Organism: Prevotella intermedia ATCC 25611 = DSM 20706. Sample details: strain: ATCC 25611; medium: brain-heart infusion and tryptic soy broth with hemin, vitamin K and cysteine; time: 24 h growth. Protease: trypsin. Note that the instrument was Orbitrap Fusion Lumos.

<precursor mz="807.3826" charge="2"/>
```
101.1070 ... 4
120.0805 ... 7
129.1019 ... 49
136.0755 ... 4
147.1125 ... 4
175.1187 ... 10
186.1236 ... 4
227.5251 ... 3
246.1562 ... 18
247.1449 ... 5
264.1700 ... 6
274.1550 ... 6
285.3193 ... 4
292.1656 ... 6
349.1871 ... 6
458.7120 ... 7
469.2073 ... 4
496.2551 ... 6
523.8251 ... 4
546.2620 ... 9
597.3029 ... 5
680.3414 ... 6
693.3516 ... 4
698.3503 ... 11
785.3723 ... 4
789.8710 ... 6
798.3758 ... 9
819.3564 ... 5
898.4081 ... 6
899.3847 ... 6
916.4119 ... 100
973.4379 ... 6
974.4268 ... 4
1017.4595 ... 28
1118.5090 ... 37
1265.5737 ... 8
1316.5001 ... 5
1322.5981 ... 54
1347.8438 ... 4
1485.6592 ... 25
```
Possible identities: {"KYGFTTPSGENGEAR": 0.99}
Formula: C69H104N20O25; Matched intensity: 79%; Cleavages seen: 10 of 14; Source protein: Alanine--tRNA ligase (alaS, A0AAD1BIR5); Residues: 288-302; Taxon: Prevotella intermedia; Observed mass: 1612.751 Da; Stretches of unproven order: S8-E10, N11-E13
Fragment matches:
175.12: y1 +R
246.16: y2 +A
546.26: y5 +NGE
819.36: y8 +SGE
916.41: y9 +P
458.71: y9++
1017.46: y10 +T
1118.51: y11 +T
1265.57: y12 +F
1322.60: y13 +G
1485.66: y14 +Y
292.17: b2 +KY
349.19: b3 +G
496.26: b4 +F
597.30: b5 +T
698.35: b6 +T
898.41: y9-H2O
899.38: y9-NH3
274.16: b2-H2O
680.34: b6-H2O
101.11: a1
264.17: a2
798.38: p-H2O++
469.21: internal YGFT
120.08: Imm-F
136.08: Imm-Y